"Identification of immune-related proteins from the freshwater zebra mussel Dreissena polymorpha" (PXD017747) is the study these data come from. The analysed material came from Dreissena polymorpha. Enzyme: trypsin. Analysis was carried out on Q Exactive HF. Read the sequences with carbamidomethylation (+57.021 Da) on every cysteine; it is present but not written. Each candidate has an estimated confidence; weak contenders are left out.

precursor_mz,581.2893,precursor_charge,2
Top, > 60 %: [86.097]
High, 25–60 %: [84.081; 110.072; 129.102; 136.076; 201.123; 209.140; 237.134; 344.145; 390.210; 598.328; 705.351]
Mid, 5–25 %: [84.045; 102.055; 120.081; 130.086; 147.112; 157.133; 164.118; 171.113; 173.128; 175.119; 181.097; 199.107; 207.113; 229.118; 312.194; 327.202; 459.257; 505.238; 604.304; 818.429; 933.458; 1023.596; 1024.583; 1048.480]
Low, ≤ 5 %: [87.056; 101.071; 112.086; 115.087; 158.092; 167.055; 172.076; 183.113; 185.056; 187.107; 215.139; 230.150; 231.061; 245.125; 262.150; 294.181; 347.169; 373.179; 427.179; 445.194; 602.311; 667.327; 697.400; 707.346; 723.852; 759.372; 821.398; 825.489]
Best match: IN(+0.98)DITVDQSR 0.99
Theoretical neutral mass: 1160.5673 Da | Bonds covered: 9 of 9 | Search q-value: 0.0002 | Measured neutral mass: 1160.564 Da
What each peak is:
84.045 → immonium Q-NH3
86.097 → immonium L/I
101.071 → immonium Q
112.086 → immonium R-NH3
158.092 → y1-NH3
175.119 → y1
201.123 → a2
215.139 → int IT
229.118 → b2
231.061 → int N(+0.98)D
245.125 → y2-NH3
262.150 → y2
344.145 → b3
373.179 → y3-NH3
390.210 → y3
445.194 → int N(+0.98)DIT
505.238 → y4
604.304 → y5
705.351 → y6
818.429 → y7
933.458 → y8
1048.480 → y9